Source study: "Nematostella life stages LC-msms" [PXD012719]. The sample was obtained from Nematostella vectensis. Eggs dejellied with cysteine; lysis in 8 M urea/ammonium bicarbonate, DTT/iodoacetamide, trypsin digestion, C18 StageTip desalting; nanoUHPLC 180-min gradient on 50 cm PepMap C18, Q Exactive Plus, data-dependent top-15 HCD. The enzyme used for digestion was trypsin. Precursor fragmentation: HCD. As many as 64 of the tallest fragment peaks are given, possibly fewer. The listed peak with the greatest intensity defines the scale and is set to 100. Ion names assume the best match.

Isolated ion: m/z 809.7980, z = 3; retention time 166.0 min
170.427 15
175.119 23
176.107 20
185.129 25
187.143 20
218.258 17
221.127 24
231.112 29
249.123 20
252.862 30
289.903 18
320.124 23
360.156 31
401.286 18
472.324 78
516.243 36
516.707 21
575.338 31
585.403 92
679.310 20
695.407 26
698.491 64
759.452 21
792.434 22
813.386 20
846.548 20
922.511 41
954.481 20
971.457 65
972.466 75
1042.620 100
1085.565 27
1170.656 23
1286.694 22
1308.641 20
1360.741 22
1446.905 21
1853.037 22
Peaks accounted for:
y1 175.119
y3 401.286
y4 472.324
y5 585.403
y6 698.491
y9 1042.620
b2 249.123
b11 1286.694
b2-H2O 231.112
b3-H2O 360.156
a2 221.127
int. IA 185.129
int. PKIVQE 695.407
Ranking:
1. FTEITPKIVQEVSEQLIALLR	fairly high, 90%
Modified residues: none; Error: -2.6 ppm; Explained intensity: 45%; Backbone bonds with an ion: 8 of 20; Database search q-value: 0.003; Taxon: Nematostella vectensis; Stretches of unproven order: F1-T2, E3-E11, S13-Q15